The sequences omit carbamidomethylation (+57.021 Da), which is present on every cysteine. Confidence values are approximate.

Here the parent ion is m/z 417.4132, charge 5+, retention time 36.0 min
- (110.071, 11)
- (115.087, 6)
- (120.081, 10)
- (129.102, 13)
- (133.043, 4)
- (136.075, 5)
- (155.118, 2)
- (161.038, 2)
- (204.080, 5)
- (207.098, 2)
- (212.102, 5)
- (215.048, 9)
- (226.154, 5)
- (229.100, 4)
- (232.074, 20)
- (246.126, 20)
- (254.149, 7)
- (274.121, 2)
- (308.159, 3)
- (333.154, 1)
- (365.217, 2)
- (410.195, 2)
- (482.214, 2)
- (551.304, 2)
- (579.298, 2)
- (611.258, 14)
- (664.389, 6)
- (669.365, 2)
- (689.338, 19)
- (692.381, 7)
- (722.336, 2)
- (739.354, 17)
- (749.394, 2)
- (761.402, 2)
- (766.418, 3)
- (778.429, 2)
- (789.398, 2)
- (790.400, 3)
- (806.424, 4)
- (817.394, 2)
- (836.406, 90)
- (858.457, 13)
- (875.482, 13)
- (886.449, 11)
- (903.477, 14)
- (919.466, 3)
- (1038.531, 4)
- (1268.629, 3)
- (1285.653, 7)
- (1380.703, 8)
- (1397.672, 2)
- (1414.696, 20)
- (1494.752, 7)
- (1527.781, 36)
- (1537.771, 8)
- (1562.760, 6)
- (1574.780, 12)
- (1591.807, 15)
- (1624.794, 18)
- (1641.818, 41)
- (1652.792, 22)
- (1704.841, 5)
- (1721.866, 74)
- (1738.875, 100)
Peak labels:
y3 482.214
y4 611.258
y5 739.354
y6 836.406
y10 1285.653
y11 1414.696
y12 1527.781
y13 1641.818
y14 1738.875
b2 232.074
y6-NH3^2 410.195
y10-NH3 1268.629
y11-NH3 1397.672
y13-NH3 1624.794
a2 204.080
internal-PN 212.102
internal-PK 226.154
internal-CL-CO 246.126
internal-CL 274.121
H immonium 110.071
F immonium 120.081
C(cam) immonium 133.043
Proposed peptide: ACLPNLERVGHPKERCF, 0.99
Modified residues: only the fixed ones; Elemental formula: C89H143N29O25S2; Bond coverage: 10 of 16; Protein: NADH-cytochrome b5 reductase 3 (Cyb5r3, Q9DCN2); Protein's organism: Mus musculus

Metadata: Species sampled: Mus musculus. The peptides under study were measured in the absence of a protease digestion step. What were the spectra measured on? Q Exactive.